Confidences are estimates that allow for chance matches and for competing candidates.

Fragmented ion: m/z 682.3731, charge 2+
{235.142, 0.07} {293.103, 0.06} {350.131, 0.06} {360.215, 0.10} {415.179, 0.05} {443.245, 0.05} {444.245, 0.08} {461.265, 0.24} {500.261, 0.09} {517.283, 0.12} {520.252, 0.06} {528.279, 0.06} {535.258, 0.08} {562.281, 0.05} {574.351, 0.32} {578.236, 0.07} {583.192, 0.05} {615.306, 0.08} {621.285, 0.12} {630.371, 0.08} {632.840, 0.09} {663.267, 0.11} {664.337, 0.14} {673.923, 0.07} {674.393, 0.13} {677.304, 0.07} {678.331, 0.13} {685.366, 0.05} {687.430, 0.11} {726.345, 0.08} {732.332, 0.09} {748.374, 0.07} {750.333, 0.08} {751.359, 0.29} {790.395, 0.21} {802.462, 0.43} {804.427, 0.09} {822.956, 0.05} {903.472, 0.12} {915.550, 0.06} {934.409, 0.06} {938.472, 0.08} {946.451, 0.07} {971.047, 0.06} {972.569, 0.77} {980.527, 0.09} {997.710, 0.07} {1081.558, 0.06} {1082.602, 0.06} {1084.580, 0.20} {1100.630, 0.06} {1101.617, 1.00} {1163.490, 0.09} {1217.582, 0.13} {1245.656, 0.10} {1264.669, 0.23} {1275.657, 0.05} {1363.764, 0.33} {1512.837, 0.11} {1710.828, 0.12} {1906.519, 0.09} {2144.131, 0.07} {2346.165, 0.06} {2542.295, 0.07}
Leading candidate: VYEGLDIITNKV (high, 99%)
Mods: none
Chemical formula: C62H102N14O20
Monoisotopic mass: 1362.7395 Da
Share of listed intensity explained: 52%
Bonds covered: 9 of 11
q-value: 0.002
Protein match: tRNA dimethylallyltransferase (TRIT1, Q9H3H1)
Location: 59-70
Assignments:
{235.142, 0.07} [a2+] {293.103, 0.06} [unassigned] {350.131, 0.06} [YEG internal] {360.215, 0.10} [y3+] {415.179, 0.05} [EGLD internal] {443.245, 0.05} [DIIT internal] {444.245, 0.08} [y4-NH3+] {461.265, 0.24} [y4+] {500.261, 0.09} [unassigned] {517.283, 0.12} [unassigned] {520.252, 0.06} [unassigned] {528.279, 0.06} [unassigned] {535.258, 0.08} [unassigned] {562.281, 0.05} [b5+] {574.351, 0.32} [y5+] {578.236, 0.07} [unassigned] {583.192, 0.05} [unassigned] {615.306, 0.08} [b11-NH3++] {621.285, 0.12} [unassigned] {630.371, 0.08} [unassigned] {632.840, 0.09} [y11++] {663.267, 0.11} [unassigned] {664.337, 0.14} [unassigned] {673.923, 0.07} [unassigned] {674.393, 0.13} [unassigned] {677.304, 0.07} [b6+] {678.331, 0.13} [unassigned] {685.366, 0.05} [unassigned] {687.430, 0.11} [y6+] {726.345, 0.08} [unassigned] {732.332, 0.09} [unassigned] {748.374, 0.07} [unassigned] {750.333, 0.08} [unassigned] {751.359, 0.29} [unassigned] {790.395, 0.21} [b7+] {802.462, 0.43} [y7+] {804.427, 0.09} [unassigned] {822.956, 0.05} [unassigned] {903.472, 0.12} [b8+] {915.550, 0.06} [y8+] {934.409, 0.06} [unassigned] {938.472, 0.08} [unassigned] {946.451, 0.07} [unassigned] {971.047, 0.06} [unassigned] {972.569, 0.77} [y9+] {980.527, 0.09} [unassigned] {997.710, 0.07} [unassigned] {1081.558, 0.06} [unassigned] {1082.602, 0.06} [unassigned] {1084.580, 0.20} [y10-NH3+] {1100.630, 0.06} [unassigned] {1101.617, 1.00} [y10+] {1163.490, 0.09} [unassigned] {1217.582, 0.13} [unassigned] {1245.656, 0.10} [unassigned] {1264.669, 0.23} [y11+] {1275.657, 0.05} [unassigned] {1363.764, 0.33} [unassigned] {1512.837, 0.11} [unassigned] {1710.828, 0.12} [unassigned] {1906.519, 0.09} [unassigned] {2144.131, 0.07} [unassigned] {2346.165, 0.06} [unassigned] {2542.295, 0.07} [unassigned]

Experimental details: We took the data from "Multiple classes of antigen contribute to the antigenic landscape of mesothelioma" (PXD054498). Sample organism: Homo sapiens. Enzyme: none (no digestion step). Instrument: Bruker Daltonics timsTOF series.